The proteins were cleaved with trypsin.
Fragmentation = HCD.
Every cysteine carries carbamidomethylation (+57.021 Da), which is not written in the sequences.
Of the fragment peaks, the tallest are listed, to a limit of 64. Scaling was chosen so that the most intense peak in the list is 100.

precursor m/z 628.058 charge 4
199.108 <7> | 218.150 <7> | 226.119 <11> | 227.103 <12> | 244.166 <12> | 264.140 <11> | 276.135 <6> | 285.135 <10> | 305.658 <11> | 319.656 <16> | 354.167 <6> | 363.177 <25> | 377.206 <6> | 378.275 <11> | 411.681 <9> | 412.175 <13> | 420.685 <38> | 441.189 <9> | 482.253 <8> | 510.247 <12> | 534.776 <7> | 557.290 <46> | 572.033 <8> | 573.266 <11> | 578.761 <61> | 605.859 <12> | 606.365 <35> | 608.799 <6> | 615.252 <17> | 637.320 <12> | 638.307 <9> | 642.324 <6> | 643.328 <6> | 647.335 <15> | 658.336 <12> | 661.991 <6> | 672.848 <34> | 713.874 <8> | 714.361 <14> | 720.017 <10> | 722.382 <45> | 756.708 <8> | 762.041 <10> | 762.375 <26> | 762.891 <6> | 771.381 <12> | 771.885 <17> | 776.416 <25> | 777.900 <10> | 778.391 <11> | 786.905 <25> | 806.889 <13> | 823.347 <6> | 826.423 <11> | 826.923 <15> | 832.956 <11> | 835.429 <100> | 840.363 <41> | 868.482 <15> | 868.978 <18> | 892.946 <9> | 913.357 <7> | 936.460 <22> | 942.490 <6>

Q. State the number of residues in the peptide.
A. 22 amino acid residues.

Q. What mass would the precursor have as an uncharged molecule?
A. From (m/z − 1.00728) × 4 we get 2508.203 Da.

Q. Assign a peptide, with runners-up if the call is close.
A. PQHFQSDPEVASLPRRDGDTEK
Certainty: high, 99%
Runners-up: nothing close

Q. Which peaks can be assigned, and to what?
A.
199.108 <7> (internal PE-CO) | 218.150 <7> (?) | 226.119 <11> (b2+) | 227.103 <12> (internal PE) | 244.166 <12> (?) | 264.140 <11> (?) | 276.135 <6> (internal FQ) | 285.135 <10> (internal HF) | 305.658 <11> (?) | 319.656 <16> (b5++) | 354.167 <6> (b6-H2O++) | 363.177 <25> (b3+) | 377.206 <6> (y3+) | 378.275 <11> (?) | 411.681 <9> (b7-H2O++) | 412.175 <13> (b7-NH3++) | 420.685 <38> (b7++) | 441.189 <9> (?) | 482.253 <8> (a4+) | 510.247 <12> (b4+) | 534.776 <7> (?) | 557.290 <46> (y15+++) | 572.033 <8> (?) | 573.266 <11> (?) | 578.761 <61> (?) | 605.859 <12> (?) | 606.365 <35> (?) | 608.799 <6> (?) | 615.252 <17> (?) | 637.320 <12> (y11++) | 638.307 <9> (b5+) | 642.324 <6> (?) | 643.328 <6> (?) | 647.335 <15> (?) | 658.336 <12> (?) | 661.991 <6> (?) | 672.848 <34> (y12++) | 713.874 <8> (y13-NH3++) | 714.361 <14> (?) | 720.017 <10> (?) | 722.382 <45> (y13++) | 756.708 <8> (?) | 762.041 <10> (y20+++) | 762.375 <26> (y20+++ isotope) | 762.891 <6> (?) | 771.381 <12> (?) | 771.885 <17> (?) | 776.416 <25> (?) | 777.900 <10> (y14-H2O++) | 778.391 <11> (y14-NH3++) | 786.905 <25> (y14++) | 806.889 <13> (?) | 823.347 <6> (b7-NH3+) | 826.423 <11> (y15-H2O++) | 826.923 <15> (y15-NH3++) | 832.956 <11> (?) | 835.429 <100> (y15++) | 840.363 <41> (b7+) | 868.482 <15> (?) | 868.978 <18> (?) | 892.946 <9> (y16++) | 913.357 <7> (?) | 936.460 <22> (y17++) | 942.490 <6> (?)

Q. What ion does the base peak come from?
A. What appears at m/z 835.429 is y15++, namely the last 15 residues (PEVASLPRRDGDTEK), charge 2+.